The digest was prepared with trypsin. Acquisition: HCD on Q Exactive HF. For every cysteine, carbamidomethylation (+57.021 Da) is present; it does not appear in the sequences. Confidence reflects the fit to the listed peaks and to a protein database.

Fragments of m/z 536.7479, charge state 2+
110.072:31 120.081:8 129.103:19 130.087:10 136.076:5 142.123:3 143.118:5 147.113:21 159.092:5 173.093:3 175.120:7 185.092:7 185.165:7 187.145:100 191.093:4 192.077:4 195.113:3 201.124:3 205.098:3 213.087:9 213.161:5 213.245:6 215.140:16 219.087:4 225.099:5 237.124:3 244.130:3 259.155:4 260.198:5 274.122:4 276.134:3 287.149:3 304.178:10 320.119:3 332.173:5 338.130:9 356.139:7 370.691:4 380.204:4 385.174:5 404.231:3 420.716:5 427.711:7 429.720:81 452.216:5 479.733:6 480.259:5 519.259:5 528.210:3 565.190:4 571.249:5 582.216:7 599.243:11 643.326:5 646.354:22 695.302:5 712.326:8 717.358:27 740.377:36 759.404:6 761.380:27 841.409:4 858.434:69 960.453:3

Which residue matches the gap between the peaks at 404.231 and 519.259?
The residue matching the gap of 115.028 is aspartate (D), residue mass 115.027.

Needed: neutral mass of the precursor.
The calculation (m/z − 1.00728) × 2 returns 1071.481 Da.

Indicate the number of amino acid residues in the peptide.
9 residues.

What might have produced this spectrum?
MSHPTDAWK, probability 98%

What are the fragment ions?
110.072 [imm(H)] | 717.358 [y6] | 147.113 [y1] | 129.103 [y1-H2O] | 130.087 [y1-NH3] | 338.130 [b3-H2O] | 427.711 [y7^2+] | 356.139 [b3] | 159.092 [imm(W)] | 519.259 [y4] | 404.231 [y3]